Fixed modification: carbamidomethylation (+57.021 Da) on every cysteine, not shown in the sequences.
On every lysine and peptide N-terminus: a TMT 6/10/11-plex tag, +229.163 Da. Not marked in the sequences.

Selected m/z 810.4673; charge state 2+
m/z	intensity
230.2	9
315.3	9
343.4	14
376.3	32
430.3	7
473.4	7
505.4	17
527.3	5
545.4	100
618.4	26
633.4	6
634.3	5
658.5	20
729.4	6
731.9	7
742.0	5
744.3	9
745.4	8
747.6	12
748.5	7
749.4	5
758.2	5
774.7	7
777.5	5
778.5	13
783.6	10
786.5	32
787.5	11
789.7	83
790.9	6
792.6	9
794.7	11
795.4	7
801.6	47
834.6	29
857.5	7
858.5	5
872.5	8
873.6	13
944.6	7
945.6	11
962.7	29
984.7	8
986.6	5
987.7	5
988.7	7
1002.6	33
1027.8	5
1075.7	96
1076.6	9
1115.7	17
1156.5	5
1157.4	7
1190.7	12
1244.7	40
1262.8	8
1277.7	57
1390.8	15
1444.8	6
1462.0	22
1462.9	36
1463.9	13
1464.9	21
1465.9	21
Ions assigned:
376.3	y1 +K
505.4	y2 +E
618.4	y3 +L
747.6	y4 +Q[Deamidated]
834.6	y5 +S
962.7	y6 +Q
1075.7	y7 +I
1190.7	y8 +D
1277.7	y9 +S
343.4	b1 +I
430.3	b2 +S
545.4	b3 +D
658.5	b4 +I
786.5	b5 +Q
873.6	b6 +S
1002.6	b7 +Q[Deamidated]
1115.7	b8 +L
1244.7	b9 +E
729.4	y4-H2O
944.6	y6-H2O
945.6	y6-NH3
527.3	b3-H2O
984.7	b7-H2O
315.3	a1
801.6	precursor-H2O²⁺
748.5	y4+i
787.5	b5+i
1076.6	y7+i
Top hit: ISDIQSQ[Deamidated]LEK
Est. probability: 0.99
Calculated mass: 1618.9183 Da | Intensity explained: 63% | Backbone bonds with an ion: 9 of 9 | Protein match: ATP-dependent RNA helicase DDX18 (DDX18, Q9NVP1) | Organism: Homo sapiens | Precursor neutral mass: 1618.920 Da | Order taken from the database: none

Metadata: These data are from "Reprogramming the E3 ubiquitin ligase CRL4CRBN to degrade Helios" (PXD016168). Sample species: Homo sapiens. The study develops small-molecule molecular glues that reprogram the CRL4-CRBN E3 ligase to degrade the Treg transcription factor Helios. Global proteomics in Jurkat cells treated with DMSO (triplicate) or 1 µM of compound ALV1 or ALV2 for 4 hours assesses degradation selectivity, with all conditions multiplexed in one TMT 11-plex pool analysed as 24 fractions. Sample conditions: run type: fraction series; strain: Jurkat; material: cells; health: T-cell acute lymphoblastic leukemia cell line; time: 4 hours; tmt channels: vehicle (DMSO) x3, ALV1 1 µM, ALV2 1 µM; fraction: 12. Digestion: trypsin. Fragmentation: CID; instrument: Orbitrap Fusion Lumos. Fragments were measured at unit resolution, so match them within 0.5 m/z.